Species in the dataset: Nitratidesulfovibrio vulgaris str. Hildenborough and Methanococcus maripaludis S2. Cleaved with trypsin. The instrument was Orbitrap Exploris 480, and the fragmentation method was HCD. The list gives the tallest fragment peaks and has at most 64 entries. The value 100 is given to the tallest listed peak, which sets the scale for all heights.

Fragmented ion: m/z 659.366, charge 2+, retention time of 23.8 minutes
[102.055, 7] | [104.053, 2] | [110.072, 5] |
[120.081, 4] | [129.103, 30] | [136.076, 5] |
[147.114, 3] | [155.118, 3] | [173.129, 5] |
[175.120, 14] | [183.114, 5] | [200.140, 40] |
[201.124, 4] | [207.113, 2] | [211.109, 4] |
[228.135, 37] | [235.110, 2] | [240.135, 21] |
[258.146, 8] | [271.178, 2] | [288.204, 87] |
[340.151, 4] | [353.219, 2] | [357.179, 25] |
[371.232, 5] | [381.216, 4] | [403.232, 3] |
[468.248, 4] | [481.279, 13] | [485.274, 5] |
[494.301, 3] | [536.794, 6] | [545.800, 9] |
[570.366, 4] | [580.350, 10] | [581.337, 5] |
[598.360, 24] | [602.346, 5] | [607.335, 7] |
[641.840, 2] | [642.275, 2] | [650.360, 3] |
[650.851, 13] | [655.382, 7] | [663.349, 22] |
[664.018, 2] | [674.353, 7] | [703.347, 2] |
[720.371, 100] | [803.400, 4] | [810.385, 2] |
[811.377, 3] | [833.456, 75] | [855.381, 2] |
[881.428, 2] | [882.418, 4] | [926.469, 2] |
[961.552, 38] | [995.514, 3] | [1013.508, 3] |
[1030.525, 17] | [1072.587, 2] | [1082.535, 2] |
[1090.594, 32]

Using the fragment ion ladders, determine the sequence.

Precursor at m/z 659.366 and 2+, hence neutral mass 1316.717 Da.

y series, C-terminal end first, starting from the mass of water plus a proton (19.018):
y1 175.120: +156.102 = R
y2 288.204: +113.084 = L/I
y3 403.232: +115.028 = D
y5 663.349: +260.117 = a gap that fits L/I + M(+15.99), or P + Y (order open)
y6 720.371: +57.022 = G
y7 833.456: +113.085 = L/I
y8 961.552: +128.096 = K
y9 1090.594: +129.042 = E
From the last y ion to the whole peptide (MH+): 227.13 = a gap that fits A + R, or L/I + N, or Q + V (order open)

b series | from N-terminus | start H+ (1.007):
b2 228.135: +227.128 = a gap that fits A + R, or L/I + N, or Q + V (order open)
b3 357.179: +129.044 = E
b4 485.274: +128.095 = K
b5 598.360: +113.086 = L/I
b6 655.382: +57.022 = G
b? 1030.525: +375.143 = an unresolved gap
Subtracting water and the last b ion from MH+: 269.19 = a gap that fits L/I + R (order open)

These steps get as far as {227.128}EKLG{260.117}DLR, leaving the gaps open. L stands for leucine or isoleucine, which have the same mass.

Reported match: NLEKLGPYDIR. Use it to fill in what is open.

227.128 = NL (calculated 227.127)
260.117 = PY (calculated 260.116)
Calculated mass 1316.709 Da; observed 1316.717 Da.

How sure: confident, 99%
Marked peaks: y1 (175.120), y2 (288.204), y3 (403.232), y5 (663.349), y6 (720.371), y7 (833.456), y8 (961.552), y8^2 (481.279), y9 (1090.594), y9^2 (545.800), y10^2 (602.346), b2 (228.135), b3 (357.179), b4 (485.274), b5 (598.360), b6 (655.382), b9 (1030.525), y2-NH3 (271.178), y6-NH3 (703.347), y9-H2O (1072.587), y9-H2O^2 (536.794), b2-NH3 (211.109), b3-NH3 (340.151), b4-NH3 (468.248), b5-H2O (580.350), b5-NH3 (581.337), b9-NH3 (1013.508), a2 (200.140), a5 (570.366), p-H2O^2 (650.360), p-NH3^2 (650.851), int EK-H2O (240.135), int EK (258.146), int LEK-H2O (353.219), int LEK (371.232), Imm-E (102.055), Imm-Y (136.076)